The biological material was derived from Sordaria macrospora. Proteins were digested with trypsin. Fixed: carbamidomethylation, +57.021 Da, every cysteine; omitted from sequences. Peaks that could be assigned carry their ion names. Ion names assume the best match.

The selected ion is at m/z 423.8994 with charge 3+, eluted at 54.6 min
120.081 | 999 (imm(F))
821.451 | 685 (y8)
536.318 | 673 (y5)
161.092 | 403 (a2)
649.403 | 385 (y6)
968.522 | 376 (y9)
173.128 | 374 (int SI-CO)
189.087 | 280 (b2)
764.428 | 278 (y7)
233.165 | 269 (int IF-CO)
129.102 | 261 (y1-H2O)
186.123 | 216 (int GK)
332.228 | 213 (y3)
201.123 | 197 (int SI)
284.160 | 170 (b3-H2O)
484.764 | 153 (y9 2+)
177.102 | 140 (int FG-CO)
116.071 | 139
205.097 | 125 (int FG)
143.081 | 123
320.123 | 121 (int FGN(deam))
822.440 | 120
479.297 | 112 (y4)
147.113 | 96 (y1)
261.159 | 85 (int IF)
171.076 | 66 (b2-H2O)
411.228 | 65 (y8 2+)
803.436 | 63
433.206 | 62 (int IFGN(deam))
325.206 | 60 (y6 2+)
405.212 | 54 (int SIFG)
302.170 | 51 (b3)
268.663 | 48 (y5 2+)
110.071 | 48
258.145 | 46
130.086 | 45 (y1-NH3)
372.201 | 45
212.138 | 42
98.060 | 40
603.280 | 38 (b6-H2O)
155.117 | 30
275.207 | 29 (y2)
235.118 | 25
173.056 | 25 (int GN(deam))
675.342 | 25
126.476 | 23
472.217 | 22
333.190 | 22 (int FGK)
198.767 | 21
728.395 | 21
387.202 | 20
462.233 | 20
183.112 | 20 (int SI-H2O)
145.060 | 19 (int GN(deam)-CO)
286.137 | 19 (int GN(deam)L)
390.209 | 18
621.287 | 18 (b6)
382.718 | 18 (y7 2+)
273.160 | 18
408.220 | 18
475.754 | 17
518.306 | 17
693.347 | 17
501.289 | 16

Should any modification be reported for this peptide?
Yes. Modification list: deamidation on N6.

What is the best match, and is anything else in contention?
1. TSIFGN(deam)LGFGKK	very high

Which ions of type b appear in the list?
b2, b3 and b6.

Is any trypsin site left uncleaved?
It contains 1, located after K11.

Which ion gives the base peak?
The peak at m/z 120.081 is assigned to imm(F), which represents the immonium ion of phenylalanine.